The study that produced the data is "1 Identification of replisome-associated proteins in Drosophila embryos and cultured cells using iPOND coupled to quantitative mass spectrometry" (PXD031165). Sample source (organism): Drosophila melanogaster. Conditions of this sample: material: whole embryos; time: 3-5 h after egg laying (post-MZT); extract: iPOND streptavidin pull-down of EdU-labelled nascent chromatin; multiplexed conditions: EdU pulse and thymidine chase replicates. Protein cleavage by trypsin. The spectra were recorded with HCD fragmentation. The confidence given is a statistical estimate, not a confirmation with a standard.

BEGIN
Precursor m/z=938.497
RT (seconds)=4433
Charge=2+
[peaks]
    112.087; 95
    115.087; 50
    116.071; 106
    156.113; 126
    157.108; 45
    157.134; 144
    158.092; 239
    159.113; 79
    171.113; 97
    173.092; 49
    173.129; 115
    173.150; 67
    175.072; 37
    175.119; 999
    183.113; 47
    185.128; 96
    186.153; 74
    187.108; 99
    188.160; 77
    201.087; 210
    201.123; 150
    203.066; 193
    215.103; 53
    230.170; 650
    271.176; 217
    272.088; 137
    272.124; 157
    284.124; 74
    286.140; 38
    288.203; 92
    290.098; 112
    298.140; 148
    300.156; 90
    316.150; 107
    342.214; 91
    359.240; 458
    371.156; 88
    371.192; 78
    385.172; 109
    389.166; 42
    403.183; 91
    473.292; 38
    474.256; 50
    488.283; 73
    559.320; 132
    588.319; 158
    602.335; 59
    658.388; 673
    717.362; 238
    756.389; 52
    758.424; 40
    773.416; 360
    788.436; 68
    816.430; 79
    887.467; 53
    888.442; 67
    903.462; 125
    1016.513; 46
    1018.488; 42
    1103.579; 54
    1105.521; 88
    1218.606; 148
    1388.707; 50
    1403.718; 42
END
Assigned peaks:
y1 175.119
y2 288.203
y3 359.240
y4 488.283
y5 559.320
y6 658.388
y7 773.416
y8 888.442
b2 201.123
b3 316.150
b4 403.183
b8 1103.579
b9 1218.606
b11 1388.707
y1-H2O 157.108
y1-NH3 158.092
y2-NH3 271.176
y3-NH3 342.214
y7-NH3 756.389
b2-H2O 183.113
b3-H2O 298.140
b4-H2O 385.172
a2 173.129
internal AL-CO 157.134
internal SV-CO 159.113
internal VA 171.113
internal AE-CO 173.092
internal SD-CO 175.072
internal AL 185.128
internal SV 187.108
internal AE 201.087
internal SD 203.066
internal DV 215.103
internal SDS-H2O 272.088
internal AEA 272.124
internal DVA 286.140
internal SDS 290.098
internal VAE 300.156
internal VAEA 371.192
internal SDSV 389.166
internal K(tmt)D 473.292
internal K(tmt)DD 588.319
internal EK(tmt)D 602.335
internal EK(tmt)DD 717.362
R-NH3 immonium 112.087
whole tag 230.170
Potential peptides:
#1 LSDSVEK(tmt)DDVAEALR (prob. 0.99)
Mods: a TMT 6/10/11-plex tag on K7
Formula: C76[13C]4H135N20[15N]O30
Calculated monoisotopic mass: 1874.9788 Da
Intensity explained: 85%
Protein's organism: Drosophila melanogaster
Order not fixed by the main ion series: L1-S2, V5-K7